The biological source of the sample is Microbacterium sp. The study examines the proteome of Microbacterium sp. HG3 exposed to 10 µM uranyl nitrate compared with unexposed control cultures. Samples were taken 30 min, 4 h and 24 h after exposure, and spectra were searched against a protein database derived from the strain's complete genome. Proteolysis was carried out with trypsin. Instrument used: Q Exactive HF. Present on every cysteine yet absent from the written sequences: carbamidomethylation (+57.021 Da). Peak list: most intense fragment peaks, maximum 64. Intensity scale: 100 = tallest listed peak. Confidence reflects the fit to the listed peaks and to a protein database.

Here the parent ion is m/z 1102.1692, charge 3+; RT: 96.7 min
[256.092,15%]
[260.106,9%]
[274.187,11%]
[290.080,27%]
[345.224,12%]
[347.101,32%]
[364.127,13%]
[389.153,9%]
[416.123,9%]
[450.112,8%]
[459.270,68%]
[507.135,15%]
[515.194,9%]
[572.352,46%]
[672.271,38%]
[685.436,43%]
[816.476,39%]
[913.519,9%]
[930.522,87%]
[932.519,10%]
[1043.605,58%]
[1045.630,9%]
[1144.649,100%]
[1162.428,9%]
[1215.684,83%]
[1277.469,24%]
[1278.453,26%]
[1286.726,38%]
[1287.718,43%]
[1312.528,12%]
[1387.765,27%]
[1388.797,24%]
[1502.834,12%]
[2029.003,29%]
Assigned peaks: 274.187 is y2 +VR, 345.224 is y3 +A, 459.270 is y4 +N, 572.352 is y5 +I, 685.436 is y6 +L, 816.476 is y7 +M, 930.522 is y8 +N, 1043.605 is y9 +L, 1144.649 is y10 +T, 1215.684 is y11 +A, 1286.726 is y12 +A, 1387.765 is y13 +T, 347.101 is b3 +GCE, 507.135 is b4 +C, 1162.428 is b10, 1277.469 is b11 +D, 260.106 is int(CV), 290.080 is int(CE), 450.112 is int(CEC)
Call: GCECVGYQAHDPQGNEDTAATLNMLINAVR 0.99
Modifications: only the fixed ones | Mass error: +4.6 ppm | Matched intensity: 73% | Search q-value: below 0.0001 | Precursor neutral mass: 3303.486 Da | Residues whose order the peaks leave open: G1-E3, V5-H10, P12-D17, V29-R30